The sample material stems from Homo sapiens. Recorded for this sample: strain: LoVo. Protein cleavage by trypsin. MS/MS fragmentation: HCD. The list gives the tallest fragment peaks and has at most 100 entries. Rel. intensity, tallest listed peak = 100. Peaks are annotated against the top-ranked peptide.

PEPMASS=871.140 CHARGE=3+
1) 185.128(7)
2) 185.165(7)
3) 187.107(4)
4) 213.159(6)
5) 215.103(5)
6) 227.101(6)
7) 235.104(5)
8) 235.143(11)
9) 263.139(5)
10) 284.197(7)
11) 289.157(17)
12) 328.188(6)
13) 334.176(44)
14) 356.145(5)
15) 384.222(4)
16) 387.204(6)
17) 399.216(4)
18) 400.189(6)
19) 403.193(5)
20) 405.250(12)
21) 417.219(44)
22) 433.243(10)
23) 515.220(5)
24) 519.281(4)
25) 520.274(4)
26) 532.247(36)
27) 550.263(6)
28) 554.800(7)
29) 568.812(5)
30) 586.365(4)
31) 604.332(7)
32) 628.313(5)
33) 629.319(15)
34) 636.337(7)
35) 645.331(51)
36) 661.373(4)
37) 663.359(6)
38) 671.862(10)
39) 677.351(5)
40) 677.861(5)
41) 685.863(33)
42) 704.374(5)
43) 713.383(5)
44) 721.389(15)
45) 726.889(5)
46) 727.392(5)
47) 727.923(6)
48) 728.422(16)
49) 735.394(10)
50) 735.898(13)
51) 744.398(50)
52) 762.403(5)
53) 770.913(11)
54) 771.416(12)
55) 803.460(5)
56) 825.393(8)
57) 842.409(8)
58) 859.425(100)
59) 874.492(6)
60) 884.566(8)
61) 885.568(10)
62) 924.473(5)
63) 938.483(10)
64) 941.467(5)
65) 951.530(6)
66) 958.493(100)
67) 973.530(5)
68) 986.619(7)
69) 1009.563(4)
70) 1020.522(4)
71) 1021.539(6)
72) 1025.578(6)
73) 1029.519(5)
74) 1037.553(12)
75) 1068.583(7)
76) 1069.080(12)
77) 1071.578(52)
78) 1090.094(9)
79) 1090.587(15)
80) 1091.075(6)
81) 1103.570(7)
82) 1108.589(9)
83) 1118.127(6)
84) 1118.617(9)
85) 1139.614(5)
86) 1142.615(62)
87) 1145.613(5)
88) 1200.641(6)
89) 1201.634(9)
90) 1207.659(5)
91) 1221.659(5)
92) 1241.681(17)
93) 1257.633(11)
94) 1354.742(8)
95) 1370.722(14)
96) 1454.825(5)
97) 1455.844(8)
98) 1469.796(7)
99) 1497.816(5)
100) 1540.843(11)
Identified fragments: 185.128: AI internal, 185.165: LV-CO internal, 187.107: VS internal, 213.159: LV internal, 215.103: VD internal, 235.143: YV-CO internal, 263.139: YV internal, 284.197: LVA internal, 328.188: IVD internal, 334.176: AYV internal, 400.189: y(3)-NH3, 417.219: y(3), 515.220: y(4)-NH3, 532.247: y(4), 629.319: b(12)++, 645.331: y(5), 677.351: b(13)-NH3++, 685.863: b(13)++, 726.889: b(14)-NH3++, 727.392: b(14)-NH3++ isotope, 735.394: b(14)++, 735.898: b(14)++ isotope, 744.398: y(6), 762.403: b(15)-NH3++, 770.913: b(15)++, 771.416: b(15)++ isotope, 859.425: y(7), 874.492: y(16)++, 941.467: y(8)-NH3, 951.530: y(18)++, 958.493: y(8), 1068.583: y(20)++, 1069.080: y(20)++ isotope, 1071.578: y(9), 1142.615: y(10), 1241.681: y(11), 1257.633: b(12), 1370.722: b(13), 1469.796: b(14)
Interpretation: (+43.01)-VAYVSFGPHAGKLVAIVDVIDQNR
Certainty: uncertain
Lower-ranked matches: VAYVSFGPHAGK(+43.01)LVAIVDVIDQNR (uncertain)
The peaks do not settle the modification site.
Source protein: Large ribosomal subunit protein eL14 (RPL14, P50914)
Residues: 12-35
Species: Homo sapiens